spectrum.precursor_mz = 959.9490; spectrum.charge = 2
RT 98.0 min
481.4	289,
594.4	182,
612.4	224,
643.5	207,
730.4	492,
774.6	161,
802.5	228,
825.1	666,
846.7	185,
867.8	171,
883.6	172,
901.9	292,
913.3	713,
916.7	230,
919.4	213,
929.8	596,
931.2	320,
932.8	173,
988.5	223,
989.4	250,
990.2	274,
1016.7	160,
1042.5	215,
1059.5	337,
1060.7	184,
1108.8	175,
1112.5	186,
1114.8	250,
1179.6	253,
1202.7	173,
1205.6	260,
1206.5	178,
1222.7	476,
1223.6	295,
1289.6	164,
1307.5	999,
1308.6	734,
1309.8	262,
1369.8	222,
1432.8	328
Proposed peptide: IDYGTFYASK(carb)SFFDSK (uncertain)
Neutral mass: 1917.883 Da
Fragment ions: {"643.5": "y5", "730.4": "y6", "931.2": "b8", "988.5": "y8", "1042.5": "y9-NH3", "1059.5": "y9", "1205.6": "y10-NH3", "1206.5": "y10-NH3 M+1", "1222.7": "y10", "1223.6": "y10 M+1", "1369.8": "y11"}

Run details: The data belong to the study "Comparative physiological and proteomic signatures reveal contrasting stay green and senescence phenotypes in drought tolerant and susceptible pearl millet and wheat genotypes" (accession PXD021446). The study covers Triticum aestivum and [Pennisetum] glaucum subsp. monodii. The sample: extract: total protein, SDS-PAGE pre-fractionated, in-gel tryptic digest. The peptides result from digestion with trypsin. Which instrument and fragmentation? LTQ Orbitrap Elite and CID. MS2 resolution: low (0.5 m/z tolerance).